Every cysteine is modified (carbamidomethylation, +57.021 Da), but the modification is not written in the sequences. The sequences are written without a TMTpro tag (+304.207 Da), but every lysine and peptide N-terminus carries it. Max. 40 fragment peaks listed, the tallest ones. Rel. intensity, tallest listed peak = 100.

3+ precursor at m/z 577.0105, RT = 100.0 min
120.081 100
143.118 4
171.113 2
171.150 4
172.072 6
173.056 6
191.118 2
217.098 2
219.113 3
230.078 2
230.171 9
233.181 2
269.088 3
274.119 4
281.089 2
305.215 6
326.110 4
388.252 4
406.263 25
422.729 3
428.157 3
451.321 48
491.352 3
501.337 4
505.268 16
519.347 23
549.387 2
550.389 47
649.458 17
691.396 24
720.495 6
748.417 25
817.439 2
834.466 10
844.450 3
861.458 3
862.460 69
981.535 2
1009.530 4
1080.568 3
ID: TIGDGNFAVVK (99%)
Calculated mass: 1728.0067 Da
Matched intensity: 88%
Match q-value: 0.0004
Protein's organism: Rattus norvegicus
Observed mass: 1728.010 Da
Stretches of unproven order: G3-D4
Matched peaks:
y1	451.321
y2	550.389
y3	649.458
y4	720.495
b1	406.263
b2	519.347
b4	691.396
b5	748.417
b6	862.460
b7	1009.530
b8	1080.568
b2-H2O	501.337
b6-H2O	844.450
a2	491.352
a6	834.466
a7	981.535
IG-CO internal	143.118
IG internal	171.113
GN internal	172.072
GD internal	173.056
FA-CO internal	191.118
FA internal	219.113
GDG internal	230.078
imm F	120.081
tag ion	305.215

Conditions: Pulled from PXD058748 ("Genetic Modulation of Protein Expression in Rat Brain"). The sample was taken from Rattus norvegicus. Sample conditions: material: whole brain. The digest was prepared with trypsin. Mass spectrometer: Orbitrap Fusion. Fragmentation method: HCD.